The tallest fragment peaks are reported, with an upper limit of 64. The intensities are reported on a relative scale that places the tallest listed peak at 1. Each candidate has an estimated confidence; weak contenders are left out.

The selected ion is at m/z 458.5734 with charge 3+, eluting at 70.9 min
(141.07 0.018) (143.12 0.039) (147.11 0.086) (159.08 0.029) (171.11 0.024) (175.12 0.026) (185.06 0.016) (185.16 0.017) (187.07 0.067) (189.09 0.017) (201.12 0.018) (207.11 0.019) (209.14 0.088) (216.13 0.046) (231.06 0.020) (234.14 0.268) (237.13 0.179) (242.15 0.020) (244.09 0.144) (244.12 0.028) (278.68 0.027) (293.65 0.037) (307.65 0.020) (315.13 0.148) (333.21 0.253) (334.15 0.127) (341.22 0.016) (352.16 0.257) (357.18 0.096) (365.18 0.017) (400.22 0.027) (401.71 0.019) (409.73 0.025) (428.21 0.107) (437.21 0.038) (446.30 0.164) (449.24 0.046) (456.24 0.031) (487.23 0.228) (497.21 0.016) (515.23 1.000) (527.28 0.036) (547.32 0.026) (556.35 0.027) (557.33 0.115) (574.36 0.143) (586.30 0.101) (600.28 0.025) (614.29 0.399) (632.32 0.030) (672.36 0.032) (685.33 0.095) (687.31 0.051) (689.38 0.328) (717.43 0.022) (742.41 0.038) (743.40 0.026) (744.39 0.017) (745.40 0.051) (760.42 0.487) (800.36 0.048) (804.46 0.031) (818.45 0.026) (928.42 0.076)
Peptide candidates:
* HVDYVADQIVSK, 99%
Molecular formula: C61H96N16O20
Precursor error: -0.2 ppm
Explained intensity: 88%
Source protein: DNA topoisomerase 2-alpha (Top2a, Q01320)
Taxon: Mus musculus
Annotated peaks:
515.23 b4
760.42 y7
614.29 b5
689.38 y6
234.14 y2
352.16 b3
333.21 y3
487.23 a4
237.13 b2
446.30 y4
315.13 internal-ADQ
244.09 internal-DQ
574.36 y5
334.15 b3-H2O
557.33 y5-NH3
428.21 internal-ADQI
586.30 a5
357.18 internal-DQI
685.33 b6
209.14 a2
147.11 y1
928.42 b8
187.07 internal-AD
800.36 b7
216.13 y2-H2O
143.12 internal-VA-CO
742.41 y7-H2O
672.36 y6-NH3
456.24 internal-DQIV
159.08 internal-AD-CO
278.68 y5-H2O++
556.35 y5-H2O
743.40 y7-NH3
171.11 internal-VA
242.15 internal-QI
307.65 b5++
497.21 b4-H2O
341.22 internal-QIV

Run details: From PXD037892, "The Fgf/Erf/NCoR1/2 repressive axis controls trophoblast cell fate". The sample analysed here came from Mus musculus. The study asks how Fgf/Erk signalling inhibition in mouse trophoblast stem cells turns the repressor Erf into a partner of the NCoR1/2 co-repressor complex to drive differentiation. Flag-tagged Erf or Tbl1x was pulled down from nuclear extracts of PD0325901-treated cells and interactors were identified by mass spectrometry. These two runs are Tbl1x-3xFlag pull-downs after PD treatment. The sample: strain: TSGFP trophoblast stem cell line; material: trophoblast stem cells; genotype: Tbl1x-3xFlag overexpression; treatment: PD0325901; dose: 3 µM; extract: anti-FLAG co-immunoprecipitation of nuclear extract, on-bead digest; method: Orbitrap Fusion Lumos. Digestion protease: trypsin. Dissociation method: HCD.